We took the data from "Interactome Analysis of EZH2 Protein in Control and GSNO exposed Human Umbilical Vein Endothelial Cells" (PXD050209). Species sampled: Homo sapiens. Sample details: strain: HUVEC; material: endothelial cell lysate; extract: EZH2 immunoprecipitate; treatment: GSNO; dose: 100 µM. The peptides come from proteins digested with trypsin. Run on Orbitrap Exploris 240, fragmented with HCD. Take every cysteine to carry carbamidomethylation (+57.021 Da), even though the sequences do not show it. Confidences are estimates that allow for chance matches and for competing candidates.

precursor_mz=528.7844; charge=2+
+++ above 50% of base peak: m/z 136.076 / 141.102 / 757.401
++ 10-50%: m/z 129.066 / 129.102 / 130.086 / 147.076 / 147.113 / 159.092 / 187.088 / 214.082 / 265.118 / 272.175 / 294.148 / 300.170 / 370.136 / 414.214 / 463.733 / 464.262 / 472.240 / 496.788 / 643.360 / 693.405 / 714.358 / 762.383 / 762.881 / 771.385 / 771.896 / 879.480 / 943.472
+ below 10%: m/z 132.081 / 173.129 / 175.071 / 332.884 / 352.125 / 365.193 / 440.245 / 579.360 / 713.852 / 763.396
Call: LWNLHVM[Oxidation]K [0.99]
PTMs: oxidation on M7 | Calculated monoisotopic mass: 1055.5586 Da | Error: -4.1 ppm | Matched intensity: 52% | Bonds covered: 5 of 7 | Protein's organism: Homo sapiens
Peak labels: y1 = 147.113 | y2 = 294.148 | y5 = 643.360 | y6 = 757.401 | y7 = 943.472 | y7^2+ = 472.240 | b2 = 300.170 | b3 = 414.214 | y1-18 = 129.102 | y1-17 = 130.086 | y5-64 = 579.360 | y6-64 = 693.405 | y7-64 = 879.480 | y7-64^2+ = 440.245 | y7-17^2+ = 463.733 | a2 = 272.175 | prec-64^2+ = 496.788 | int(NLH) = 365.193 | int(NLHV) = 464.262 | immonium W = 159.092